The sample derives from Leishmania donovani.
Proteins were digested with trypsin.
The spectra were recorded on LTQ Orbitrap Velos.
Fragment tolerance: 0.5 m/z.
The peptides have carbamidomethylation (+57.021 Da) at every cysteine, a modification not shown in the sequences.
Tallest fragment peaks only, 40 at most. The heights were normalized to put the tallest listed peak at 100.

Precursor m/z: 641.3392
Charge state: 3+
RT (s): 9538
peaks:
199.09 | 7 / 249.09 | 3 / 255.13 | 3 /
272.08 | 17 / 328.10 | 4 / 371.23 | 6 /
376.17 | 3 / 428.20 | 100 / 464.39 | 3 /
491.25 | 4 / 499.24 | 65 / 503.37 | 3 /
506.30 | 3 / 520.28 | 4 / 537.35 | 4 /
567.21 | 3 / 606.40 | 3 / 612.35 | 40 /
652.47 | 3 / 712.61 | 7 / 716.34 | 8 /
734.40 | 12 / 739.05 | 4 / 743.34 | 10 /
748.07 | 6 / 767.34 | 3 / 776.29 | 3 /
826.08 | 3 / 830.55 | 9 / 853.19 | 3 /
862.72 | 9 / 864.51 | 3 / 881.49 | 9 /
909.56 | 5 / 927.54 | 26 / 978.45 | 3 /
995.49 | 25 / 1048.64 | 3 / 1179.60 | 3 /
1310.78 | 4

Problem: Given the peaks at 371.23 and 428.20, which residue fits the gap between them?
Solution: Subtraction gives 56.97, which matches the residue mass of glycine (G) (57.02).

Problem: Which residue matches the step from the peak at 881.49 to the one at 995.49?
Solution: The difference is 114.00, which corresponds to asparagine (N), residue mass 114.04.

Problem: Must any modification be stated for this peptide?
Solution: No, nothing to report.

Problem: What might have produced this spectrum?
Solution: PHGDLLTFNPSMLAGVPR
Assignment confidence: confident, 99%

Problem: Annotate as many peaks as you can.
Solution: 255.13 y2-NH3, 272.08 y2, 371.23 y3, 428.20 y4, 464.39 y9 2+, 499.24 y5, 520.28 b5, 612.35 y6, 712.61 b13 2+, 716.34 b7-H2O, 734.40 b7, 739.05 b14-H2O 2+, 743.34 y7, 748.07 b14 2+, 767.34 b15-H2O 2+, 776.29 b15 2+, 826.08 b16 2+, 830.55 y8, 881.49 b8, 909.56 y9-H2O, 927.54 y9, 978.45 b9-NH3, 995.49 b9, 1179.60 b11

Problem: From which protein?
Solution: AMP-binding enzyme family protein (CGC20_4445, A0A504XVL2), residues 368 to 385; number of other genes with the same peptide: 1.